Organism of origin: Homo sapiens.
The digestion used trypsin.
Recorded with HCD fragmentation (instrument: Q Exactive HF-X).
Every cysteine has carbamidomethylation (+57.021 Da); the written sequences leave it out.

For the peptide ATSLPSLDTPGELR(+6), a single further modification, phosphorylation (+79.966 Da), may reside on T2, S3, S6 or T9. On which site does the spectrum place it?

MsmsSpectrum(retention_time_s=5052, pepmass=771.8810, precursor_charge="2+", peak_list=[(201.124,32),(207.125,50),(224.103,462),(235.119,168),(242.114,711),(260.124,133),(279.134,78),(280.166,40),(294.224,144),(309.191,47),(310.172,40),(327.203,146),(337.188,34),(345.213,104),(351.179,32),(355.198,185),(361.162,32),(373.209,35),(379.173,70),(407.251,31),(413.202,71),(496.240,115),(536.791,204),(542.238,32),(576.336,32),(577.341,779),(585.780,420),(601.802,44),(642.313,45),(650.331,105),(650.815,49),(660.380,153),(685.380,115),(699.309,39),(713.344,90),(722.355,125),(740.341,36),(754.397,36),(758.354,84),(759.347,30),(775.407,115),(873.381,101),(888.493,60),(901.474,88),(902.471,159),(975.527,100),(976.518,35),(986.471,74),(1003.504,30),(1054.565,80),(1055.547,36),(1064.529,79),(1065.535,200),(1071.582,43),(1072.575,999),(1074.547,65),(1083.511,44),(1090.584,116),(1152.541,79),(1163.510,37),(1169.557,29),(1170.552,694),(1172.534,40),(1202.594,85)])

Localized to T9: ATSLPSLDT(ph)PGELR(+6). Modification at T9 explains y6 at 758.354, y7 at 873.381 and y8 at 986.471; modification at S6 does not. b3 at 260.124, y10^2+ at 585.780 and y10 at 1170.552: consistent with T9, not with S3. Judged by b3 at 260.124, y10^2+ at 585.780 and y10 at 1170.552, the fit is to T9 and not to T2.

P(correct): 0.99
Explained peaks: y2 294.224, y5 577.341, y6 758.354, y7 873.381, y8 986.471, y10 1170.552, y10^2+ 585.780, b3 260.124, b4 373.209, y6-H3PO4 660.380, y6-H2O 740.341, y7-H3PO4 775.407, y8-H3PO4 888.493, y9-H3PO4 975.527, y10-H3PO4 1072.575, y10-H2O 1152.541, y10-H3PO4^2+ 536.791, b3-H2O 242.114, b4-H2O 355.198, a4 345.213, int SL 201.124, int PSLD 413.202